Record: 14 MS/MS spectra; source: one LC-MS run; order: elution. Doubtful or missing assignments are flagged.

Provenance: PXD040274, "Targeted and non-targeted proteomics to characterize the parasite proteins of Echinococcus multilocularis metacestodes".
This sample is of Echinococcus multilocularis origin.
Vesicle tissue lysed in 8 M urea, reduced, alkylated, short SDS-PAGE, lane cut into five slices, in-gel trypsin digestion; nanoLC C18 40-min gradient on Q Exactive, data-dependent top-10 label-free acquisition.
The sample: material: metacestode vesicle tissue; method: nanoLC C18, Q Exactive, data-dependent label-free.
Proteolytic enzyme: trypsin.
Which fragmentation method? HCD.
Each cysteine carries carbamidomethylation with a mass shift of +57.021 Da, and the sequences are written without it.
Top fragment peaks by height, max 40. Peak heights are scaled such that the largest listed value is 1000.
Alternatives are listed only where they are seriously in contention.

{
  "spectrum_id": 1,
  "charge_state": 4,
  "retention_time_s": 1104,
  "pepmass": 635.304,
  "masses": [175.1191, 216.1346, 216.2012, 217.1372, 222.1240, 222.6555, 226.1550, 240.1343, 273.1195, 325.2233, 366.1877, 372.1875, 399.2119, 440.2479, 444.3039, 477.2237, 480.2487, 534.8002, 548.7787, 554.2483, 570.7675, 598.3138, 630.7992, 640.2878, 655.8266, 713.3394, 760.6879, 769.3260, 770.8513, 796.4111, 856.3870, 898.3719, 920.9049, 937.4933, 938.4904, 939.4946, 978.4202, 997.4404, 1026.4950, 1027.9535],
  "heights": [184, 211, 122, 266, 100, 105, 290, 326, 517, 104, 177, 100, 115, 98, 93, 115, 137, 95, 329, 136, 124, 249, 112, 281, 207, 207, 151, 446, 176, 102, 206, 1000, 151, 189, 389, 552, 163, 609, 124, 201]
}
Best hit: EKPKVDEGNDDDVHEEAADRLR as its M+1 isotope - very strong
Matched intensity: 39%
What each peak is: {"175.1191": "y1", "444.3039": "y3", "222.6555": "y3++", "480.2487": "y8++", "548.7787": "y9++", "366.1877": "y9+++", "598.3138": "y10++", "399.2119": "y10+++", "655.8266": "y11++", "713.3394": "y12++", "770.8513": "y13++", "856.3870": "y15++", "920.9049": "y16++", "978.4202": "y17++", "1027.9535": "y18++", "760.6879": "y20+++", "570.7675": "y20++++", "240.1343": "b2-H2O", "630.7992": "parent-NH3++++", "325.2233": "int(PKV)", "440.2479": "int(PKVD)"}

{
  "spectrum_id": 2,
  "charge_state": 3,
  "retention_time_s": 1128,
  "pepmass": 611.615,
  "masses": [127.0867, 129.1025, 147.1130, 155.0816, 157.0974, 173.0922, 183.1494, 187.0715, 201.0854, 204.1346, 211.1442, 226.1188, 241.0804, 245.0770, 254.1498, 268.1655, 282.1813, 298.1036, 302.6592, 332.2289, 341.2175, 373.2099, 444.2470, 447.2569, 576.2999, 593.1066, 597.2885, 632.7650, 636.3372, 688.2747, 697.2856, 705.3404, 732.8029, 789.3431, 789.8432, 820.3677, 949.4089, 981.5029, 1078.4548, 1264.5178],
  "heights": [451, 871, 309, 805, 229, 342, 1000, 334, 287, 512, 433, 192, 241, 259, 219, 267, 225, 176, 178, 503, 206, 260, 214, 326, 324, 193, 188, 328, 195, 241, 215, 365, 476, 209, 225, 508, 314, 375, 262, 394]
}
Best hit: VGPLAEGEEEDEEDKGK as its M+2 isotope - very strong
Matched intensity: 84%
What each peak is: {"147.1130": "y1", "204.1346": "y2", "332.2289": "y3", "447.2569": "y4", "576.2999": "y5", "705.3404": "y6", "820.3677": "y7", "949.4089": "y8", "1078.4548": "y9", "1264.5178": "y11", "632.7650": "y11++", "697.2856": "y12++", "732.8029": "y13++", "789.3431": "y14++", "157.0974": "b2", "254.1498": "b3", "688.2747": "y12-H2O++", "129.1025": "a2", "127.0867": "int(GP-CO)", "155.0816": "int(GP)", "173.0922": "int(AE-CO)", "183.1494": "int(PL-CO)", "187.0715": "int(EG)", "201.0854": "int(AE)", "211.1442": "int(PL)", "245.0770": "int(ED)", "268.1655": "int(GPL)", "282.1813": "int(PLA)", "597.2885": "int(PLAEGE)", "789.8432": "y14++ 13C"}

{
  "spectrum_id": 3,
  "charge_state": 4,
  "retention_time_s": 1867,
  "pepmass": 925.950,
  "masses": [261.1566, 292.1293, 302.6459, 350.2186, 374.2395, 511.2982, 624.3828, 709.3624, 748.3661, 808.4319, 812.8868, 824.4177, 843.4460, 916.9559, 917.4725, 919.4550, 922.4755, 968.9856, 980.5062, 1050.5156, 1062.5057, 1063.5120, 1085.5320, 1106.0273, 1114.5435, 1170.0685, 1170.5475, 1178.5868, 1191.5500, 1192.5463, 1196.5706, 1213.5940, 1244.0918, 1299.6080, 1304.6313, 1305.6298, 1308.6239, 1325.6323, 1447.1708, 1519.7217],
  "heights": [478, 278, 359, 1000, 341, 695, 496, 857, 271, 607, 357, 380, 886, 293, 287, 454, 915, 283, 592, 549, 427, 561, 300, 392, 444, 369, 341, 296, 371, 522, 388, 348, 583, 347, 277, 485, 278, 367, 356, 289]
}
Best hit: VHLGSTNVNYQMQQYVYDRNDEGNHIIHLNK as its M+1 isotope - very strong
Matched intensity: 56%
What each peak is: {"261.1566": "y2", "374.2395": "y3", "511.2982": "y4", "624.3828": "y5", "919.4550": "y15++", "968.9856": "y16++", "1050.5156": "y17++", "1114.5435": "y18++", "1244.0918": "y20++", "350.2186": "b3", "709.3624": "b7", "808.4319": "b8", "922.4755": "b9", "1085.5320": "b10", "1213.5940": "b11", "1106.0273": "y18-NH3++", "1170.0685": "y19-NH3++", "1299.6080": "y21-NH3++", "1196.5706": "b11-NH3", "292.1293": "int(YQ)"}

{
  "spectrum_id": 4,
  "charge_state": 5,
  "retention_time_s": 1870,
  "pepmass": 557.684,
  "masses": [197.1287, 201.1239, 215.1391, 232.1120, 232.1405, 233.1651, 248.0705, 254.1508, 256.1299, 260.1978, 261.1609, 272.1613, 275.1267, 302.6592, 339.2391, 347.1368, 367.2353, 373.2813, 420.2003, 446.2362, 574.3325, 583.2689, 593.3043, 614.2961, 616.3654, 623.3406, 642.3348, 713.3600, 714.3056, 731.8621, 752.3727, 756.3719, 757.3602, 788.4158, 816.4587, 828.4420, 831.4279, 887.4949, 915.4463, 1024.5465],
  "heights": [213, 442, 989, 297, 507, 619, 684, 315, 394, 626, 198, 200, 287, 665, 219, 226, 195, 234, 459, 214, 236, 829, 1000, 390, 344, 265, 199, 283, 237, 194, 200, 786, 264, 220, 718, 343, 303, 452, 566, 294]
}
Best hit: GLTLSCVLTTHHHWDHAGGNSQLLK as its M+2 isotope - strong
Matched intensity: 26%
What each peak is: {"260.1978": "y2", "373.2813": "y3", "816.4587": "y8", "887.4949": "y9", "1024.5465": "y10", "731.8621": "y13++", "272.1613": "b3", "254.1508": "b3-H2O", "367.2353": "b4-H2O", "614.2961": "b6-H2O", "713.3600": "b7-H2O", "347.1368": "int(SCV)"}

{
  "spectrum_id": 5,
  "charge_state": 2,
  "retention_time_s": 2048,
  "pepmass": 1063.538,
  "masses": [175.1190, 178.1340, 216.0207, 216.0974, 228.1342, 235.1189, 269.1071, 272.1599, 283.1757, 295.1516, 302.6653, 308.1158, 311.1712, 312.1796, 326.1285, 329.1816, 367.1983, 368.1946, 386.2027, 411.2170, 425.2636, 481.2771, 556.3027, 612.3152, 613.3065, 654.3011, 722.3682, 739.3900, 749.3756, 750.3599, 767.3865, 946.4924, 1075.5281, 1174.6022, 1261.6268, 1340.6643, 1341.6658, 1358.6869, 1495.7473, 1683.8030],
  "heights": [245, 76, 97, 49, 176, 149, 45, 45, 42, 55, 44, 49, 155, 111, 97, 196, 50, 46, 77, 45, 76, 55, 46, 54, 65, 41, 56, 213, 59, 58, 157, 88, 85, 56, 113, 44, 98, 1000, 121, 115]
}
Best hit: LNTIGMHPSVENYLMLHR as its M+1 isotope - very strong
Matched intensity: 87%
What each peak is: {"175.1190": "y1", "312.1796": "y2", "425.2636": "y3", "556.3027": "y4", "946.4924": "y7", "1075.5281": "y8", "1174.6022": "y9", "1261.6268": "y10", "1358.6869": "y11", "1495.7473": "y12", "1683.8030": "y14", "228.1342": "b2", "329.1816": "b3", "767.3865": "b7", "295.1516": "y2-NH3", "1341.6658": "y11-NH3", "311.1712": "b3-H2O", "481.2771": "b5-H2O", "612.3152": "b6-H2O", "613.3065": "b6-NH3", "749.3756": "b7-H2O", "750.3599": "b7-NH3", "739.3900": "a7", "216.0974": "int(NT)", "235.1189": "int(HP)", "269.1071": "int(MH)", "272.1599": "int(TIG)", "326.1285": "int(GMH)", "386.2027": "int(NTIG)"}

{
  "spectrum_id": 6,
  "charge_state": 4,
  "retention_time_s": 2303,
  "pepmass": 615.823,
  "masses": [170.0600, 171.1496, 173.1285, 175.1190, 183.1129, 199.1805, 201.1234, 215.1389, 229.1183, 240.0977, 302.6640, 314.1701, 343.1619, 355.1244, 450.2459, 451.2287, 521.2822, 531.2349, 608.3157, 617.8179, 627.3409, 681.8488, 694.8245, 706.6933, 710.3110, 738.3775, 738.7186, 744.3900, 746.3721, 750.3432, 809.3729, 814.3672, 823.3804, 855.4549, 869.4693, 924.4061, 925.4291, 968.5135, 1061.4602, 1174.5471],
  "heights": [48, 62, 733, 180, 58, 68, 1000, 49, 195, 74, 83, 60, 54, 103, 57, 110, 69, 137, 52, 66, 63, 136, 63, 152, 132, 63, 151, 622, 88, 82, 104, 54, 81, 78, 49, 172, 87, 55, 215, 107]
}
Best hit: DILLRDELEQLRDQNSAQFR as its M+1 isotope - very strong
Matched intensity: 46%
What each peak is: {"175.1190": "y1", "450.2459": "y3", "521.2822": "y4", "608.3157": "y5", "617.8179": "y10++", "681.8488": "y11++", "746.3721": "y12++", "706.6933": "y17+++", "744.3900": "y18+++", "229.1183": "b2", "855.4549": "b7", "201.1234": "a2"}

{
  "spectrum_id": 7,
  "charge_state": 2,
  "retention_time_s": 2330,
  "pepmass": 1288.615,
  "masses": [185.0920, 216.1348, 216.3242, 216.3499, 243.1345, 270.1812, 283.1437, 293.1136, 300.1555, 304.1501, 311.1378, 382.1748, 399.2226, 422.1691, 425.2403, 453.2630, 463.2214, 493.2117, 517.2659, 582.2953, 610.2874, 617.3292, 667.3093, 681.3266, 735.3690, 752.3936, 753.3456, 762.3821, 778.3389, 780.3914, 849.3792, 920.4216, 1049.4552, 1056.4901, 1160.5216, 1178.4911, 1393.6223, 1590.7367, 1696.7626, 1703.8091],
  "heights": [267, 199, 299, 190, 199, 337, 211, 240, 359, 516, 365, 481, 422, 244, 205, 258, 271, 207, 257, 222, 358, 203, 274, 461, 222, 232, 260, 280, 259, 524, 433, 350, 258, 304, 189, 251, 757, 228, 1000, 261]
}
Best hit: VGLEYFAVPEEAVN[+0.9840]HAAEESKPST as its M+1 isotope - moderate
What each peak is: {"304.1501": "y3", "1056.4901": "y10", "1696.7626": "y16", "270.1812": "b3", "399.2226": "b4", "780.3914": "b7", "762.3821": "b7-H2O", "752.3936": "a7", "300.1555": "int(GLE)", "382.1748": "int(YFA)", "463.2214": "int(GLEY)"}

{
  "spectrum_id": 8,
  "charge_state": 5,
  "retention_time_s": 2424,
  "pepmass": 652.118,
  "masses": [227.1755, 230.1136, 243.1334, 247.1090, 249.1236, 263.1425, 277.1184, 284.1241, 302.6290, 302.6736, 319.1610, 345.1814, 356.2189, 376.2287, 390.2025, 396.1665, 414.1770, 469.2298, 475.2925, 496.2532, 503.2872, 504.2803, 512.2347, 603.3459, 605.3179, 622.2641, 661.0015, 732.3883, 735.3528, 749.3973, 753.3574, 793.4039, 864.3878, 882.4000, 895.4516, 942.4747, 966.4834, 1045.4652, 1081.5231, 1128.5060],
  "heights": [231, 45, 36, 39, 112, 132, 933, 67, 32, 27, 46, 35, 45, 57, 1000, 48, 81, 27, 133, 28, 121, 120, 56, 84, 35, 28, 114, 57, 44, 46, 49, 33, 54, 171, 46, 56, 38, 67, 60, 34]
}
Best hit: EFHPELEYTQPGELDFLKDAYEVGKDGK as its M+2 isotope - very strong
Matched intensity: 55%
What each peak is: {"319.1610": "y3", "504.2803": "y5", "603.3459": "y6", "732.3883": "y7", "895.4516": "y8", "966.4834": "y9", "1081.5231": "y10", "942.4747": "y17++", "661.0015": "y18+++", "277.1184": "b2", "414.1770": "b3", "753.3574": "b6", "882.4000": "b7", "1045.4652": "b8", "396.1665": "b3-H2O", "622.2641": "b5-H2O", "735.3528": "b6-H2O", "864.3878": "b7-H2O", "1128.5060": "b9-H2O", "249.1236": "a2", "230.1136": "int(TQ)", "243.1334": "int(EL)", "284.1241": "int(PGE)", "469.2298": "int(PELE)", "512.2347": "int(PGELD)"}

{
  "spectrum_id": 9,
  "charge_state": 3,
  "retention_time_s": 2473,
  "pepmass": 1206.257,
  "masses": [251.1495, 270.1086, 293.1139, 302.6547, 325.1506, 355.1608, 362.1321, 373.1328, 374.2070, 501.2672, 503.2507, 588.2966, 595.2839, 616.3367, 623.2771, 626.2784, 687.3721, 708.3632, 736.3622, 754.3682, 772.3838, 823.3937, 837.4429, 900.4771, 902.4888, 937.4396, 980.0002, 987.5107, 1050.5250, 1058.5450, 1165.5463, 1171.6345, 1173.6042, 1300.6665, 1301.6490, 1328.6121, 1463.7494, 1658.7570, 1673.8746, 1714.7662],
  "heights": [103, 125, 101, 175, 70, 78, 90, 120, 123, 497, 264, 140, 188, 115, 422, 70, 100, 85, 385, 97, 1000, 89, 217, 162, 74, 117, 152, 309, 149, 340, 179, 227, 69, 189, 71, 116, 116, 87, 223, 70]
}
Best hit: GDAEIHISNIDYTIDGPMPLYELASKPSSPQEK as its M+1 isotope - very strong
Matched intensity: 90%
What each peak is: {"501.2672": "y4", "588.2966": "y5", "772.3838": "y7", "900.4771": "y8", "987.5107": "y9", "1058.5450": "y10", "1171.6345": "y11", "1300.6665": "y12", "1463.7494": "y13", "1673.8746": "y15", "837.4429": "y15++", "980.0002": "y18++", "373.1328": "b4", "623.2771": "b6", "736.3622": "b7", "823.3937": "b8", "937.4396": "b9", "1050.5250": "b10", "1165.5463": "b11", "1328.6121": "b12", "754.3682": "y7-H2O", "595.2839": "a6", "708.3632": "a7", "251.1495": "int(IH)", "270.1086": "int(DGP)", "293.1139": "int(YE)", "355.1608": "int(PQE)", "374.2070": "int(PLY)", "503.2507": "int(PLYE)", "616.3367": "int(PLYEL)", "626.2784": "int(PSSPQE)", "687.3721": "int(PLYELA)"}

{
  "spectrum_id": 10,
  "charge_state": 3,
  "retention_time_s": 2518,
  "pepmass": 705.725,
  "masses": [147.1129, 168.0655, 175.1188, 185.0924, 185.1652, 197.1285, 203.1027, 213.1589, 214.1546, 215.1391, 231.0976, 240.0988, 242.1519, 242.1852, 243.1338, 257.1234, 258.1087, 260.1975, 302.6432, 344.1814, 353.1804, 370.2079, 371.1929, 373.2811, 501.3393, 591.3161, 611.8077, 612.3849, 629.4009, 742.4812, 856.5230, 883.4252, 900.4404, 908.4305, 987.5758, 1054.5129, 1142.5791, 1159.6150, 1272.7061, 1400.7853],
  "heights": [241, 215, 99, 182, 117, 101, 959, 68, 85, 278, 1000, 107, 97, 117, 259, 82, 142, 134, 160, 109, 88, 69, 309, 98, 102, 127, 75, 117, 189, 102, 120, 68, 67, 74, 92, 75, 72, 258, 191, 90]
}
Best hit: TELEQIKLGDMNIQQLIK as its M+1 isotope - very strong
Matched intensity: 78%
What each peak is: {"147.1129": "y1", "260.1975": "y2", "373.2811": "y3", "501.3393": "y4", "629.4009": "y5", "742.4812": "y6", "856.5230": "y7", "987.5758": "y8", "1159.6150": "y10", "1272.7061": "y11", "1400.7853": "y12", "231.0976": "b2", "344.1814": "b3", "242.1852": "y2-H2O", "1142.5791": "y10-NH3", "203.1027": "a2", "214.1546": "int(QI-CO)", "215.1391": "int(EL-CO)", "240.0988": "int(EQ-H2O)", "242.1519": "int(QI)", "243.1338": "int(EL)", "257.1234": "int(QQ)", "258.1087": "int(EQ)", "353.1804": "int(LEQ-H2O)", "370.2079": "int(IQQ)", "371.1929": "int(LEQ)"}

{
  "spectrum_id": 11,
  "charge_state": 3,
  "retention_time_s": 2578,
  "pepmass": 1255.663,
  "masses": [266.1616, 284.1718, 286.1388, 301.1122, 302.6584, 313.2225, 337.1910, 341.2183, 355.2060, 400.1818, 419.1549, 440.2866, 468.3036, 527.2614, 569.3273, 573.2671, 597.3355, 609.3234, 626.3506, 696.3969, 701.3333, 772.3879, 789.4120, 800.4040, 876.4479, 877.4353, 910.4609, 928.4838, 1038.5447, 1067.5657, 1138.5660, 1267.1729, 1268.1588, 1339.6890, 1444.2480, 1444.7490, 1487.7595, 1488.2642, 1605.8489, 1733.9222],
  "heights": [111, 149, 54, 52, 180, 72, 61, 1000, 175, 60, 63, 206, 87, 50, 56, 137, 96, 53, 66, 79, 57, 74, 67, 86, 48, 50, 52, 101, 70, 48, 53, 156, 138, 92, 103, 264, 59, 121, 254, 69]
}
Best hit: NILVEGYSPLGSPGFVGDQVKPVLEEENVVEIAHK as its M+2 isotope - moderate; else NILVEGYSPLGSPGFVGDQ[+0.9840]VKPVLEEENVVEIAHK as its M+1 isotope - very weak
A deamidated peptide is hard to tell from a heavier isotope of the unmodified one.
What each peak is, assuming the first: {"284.1718": "y2", "355.2060": "y3", "597.3355": "y5", "696.3969": "y6", "1038.5447": "y9", "1605.8489": "y14", "1733.9222": "y15", "1267.1729": "y23++", "1444.2480": "y27++", "1487.7595": "y28++", "341.2183": "b3", "440.2866": "b4", "569.3273": "b5", "626.3506": "b6", "789.4120": "b7", "876.4479": "b8", "266.1616": "y2-H2O", "609.3234": "b6-NH3", "772.3879": "b7-NH3", "313.2225": "a3", "286.1388": "int(VEG)", "301.1122": "int(GDQ)", "400.1818": "int(VGDQ)", "573.2671": "int(PGFVGD)", "1444.7490": "y27++ 13C", "1488.2642": "y28++ 13C"}

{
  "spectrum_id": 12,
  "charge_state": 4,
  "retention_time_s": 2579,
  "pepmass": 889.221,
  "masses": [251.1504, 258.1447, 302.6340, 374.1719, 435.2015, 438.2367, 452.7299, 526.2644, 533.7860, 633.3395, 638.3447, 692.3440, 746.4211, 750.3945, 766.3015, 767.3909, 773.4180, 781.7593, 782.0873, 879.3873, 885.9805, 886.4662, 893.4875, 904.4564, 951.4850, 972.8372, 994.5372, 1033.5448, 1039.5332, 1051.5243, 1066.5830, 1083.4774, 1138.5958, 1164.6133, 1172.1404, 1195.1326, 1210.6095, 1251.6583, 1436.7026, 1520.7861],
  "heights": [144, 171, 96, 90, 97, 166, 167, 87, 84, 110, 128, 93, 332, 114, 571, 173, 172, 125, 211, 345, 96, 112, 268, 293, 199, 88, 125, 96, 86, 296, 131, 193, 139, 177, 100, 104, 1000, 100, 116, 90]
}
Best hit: AYRELLFTTDPEFAKHISGVILFHETVYQK as its M+1 isotope - very strong
Matched intensity: 69%
What each peak is: {"438.2367": "y3", "638.3447": "y5", "767.3909": "y6", "904.4564": "y7", "452.7299": "y7++", "1051.5243": "y8", "526.2644": "y8++", "1164.6133": "y9", "1520.7861": "y13", "885.9805": "y15++", "1172.1404": "y20++", "781.7593": "y20+++", "633.3395": "b5", "746.4211": "b6", "893.4875": "b7", "994.5372": "b8", "1210.6095": "b10", "1436.7026": "b12", "1138.5958": "b20++", "1195.1326": "b21++", "1251.6583": "b22++", "258.1447": "y2-NH3", "951.4850": "b16-H2O++", "251.1504": "int(HI)", "374.1719": "int(PEF)", "782.0873": "y20+++ 13C"}

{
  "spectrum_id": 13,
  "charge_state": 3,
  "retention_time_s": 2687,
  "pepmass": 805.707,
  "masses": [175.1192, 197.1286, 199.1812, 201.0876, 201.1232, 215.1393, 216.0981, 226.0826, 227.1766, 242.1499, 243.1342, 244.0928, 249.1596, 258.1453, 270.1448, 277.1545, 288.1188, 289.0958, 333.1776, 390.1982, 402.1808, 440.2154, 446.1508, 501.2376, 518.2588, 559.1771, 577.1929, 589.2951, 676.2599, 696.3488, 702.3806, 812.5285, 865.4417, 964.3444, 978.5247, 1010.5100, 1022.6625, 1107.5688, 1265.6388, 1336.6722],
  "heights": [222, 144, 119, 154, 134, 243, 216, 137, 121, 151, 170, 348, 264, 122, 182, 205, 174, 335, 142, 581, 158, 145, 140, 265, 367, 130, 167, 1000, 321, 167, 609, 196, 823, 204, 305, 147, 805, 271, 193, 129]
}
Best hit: NEDSMVCQLASAELYLAQGGEK as its M+2 isotope - very strong
Matched intensity: 75%
What each peak is: {"333.1776": "y3", "390.1982": "y4", "518.2588": "y5", "589.2951": "y6", "702.3806": "y7", "865.4417": "y8", "978.5247": "y9", "1107.5688": "y10", "1265.6388": "y12", "1336.6722": "y13", "244.0928": "b2", "446.1508": "b4", "577.1929": "b5", "676.2599": "b6", "964.3444": "b8", "258.1453": "y2-H2O", "226.0826": "b2-H2O", "559.1771": "b5-H2O", "216.0981": "a2", "201.0876": "int(AE)", "215.1393": "int(EL-CO)", "242.1499": "int(QL)", "243.1342": "int(EL)", "249.1596": "int(LY-CO)", "277.1545": "int(LY)", "288.1188": "int(SAE)", "289.0958": "int(CQ)", "402.1808": "int(CQL)"}

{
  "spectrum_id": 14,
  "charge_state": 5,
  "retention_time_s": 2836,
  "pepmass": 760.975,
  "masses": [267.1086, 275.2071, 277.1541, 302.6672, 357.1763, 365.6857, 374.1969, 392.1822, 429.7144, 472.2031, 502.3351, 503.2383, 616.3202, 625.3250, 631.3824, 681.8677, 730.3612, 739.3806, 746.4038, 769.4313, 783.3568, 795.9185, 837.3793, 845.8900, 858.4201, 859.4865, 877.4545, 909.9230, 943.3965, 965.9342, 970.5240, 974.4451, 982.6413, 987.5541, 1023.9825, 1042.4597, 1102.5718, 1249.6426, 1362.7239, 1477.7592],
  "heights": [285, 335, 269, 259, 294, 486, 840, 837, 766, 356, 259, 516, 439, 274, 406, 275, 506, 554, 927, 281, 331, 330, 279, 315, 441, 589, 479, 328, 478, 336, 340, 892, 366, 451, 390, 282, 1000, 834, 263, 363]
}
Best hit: VHHELNQFCSSHTLQEVYIDLFDQIDENLKK as its M+1 isotope - very strong
Matched intensity: 89%
What each peak is: {"275.2071": "y2", "502.3351": "y4", "631.3824": "y5", "746.4038": "y6", "859.4865": "y7", "987.5541": "y8", "1102.5718": "y9", "1249.6426": "y10", "625.3250": "y10++", "1362.7239": "y11", "681.8677": "y11++", "1477.7592": "y12", "739.3806": "y12++", "795.9185": "y13++", "877.4545": "y14++", "374.1969": "b3", "503.2383": "b4", "616.3202": "b5", "730.3612": "b6", "365.6857": "b6++", "858.4201": "b7", "429.7144": "b7++", "845.8900": "b14++", "909.9230": "b15++", "974.4451": "b16++", "1023.9825": "b17++", "970.5240": "y8-NH3", "357.1763": "b6-NH3++", "837.3793": "b14-NH3++", "965.9342": "b16-NH3++", "267.1086": "int(HE)", "277.1541": "int(YI)", "392.1822": "int(EVY)", "472.2031": "int(DQID)"}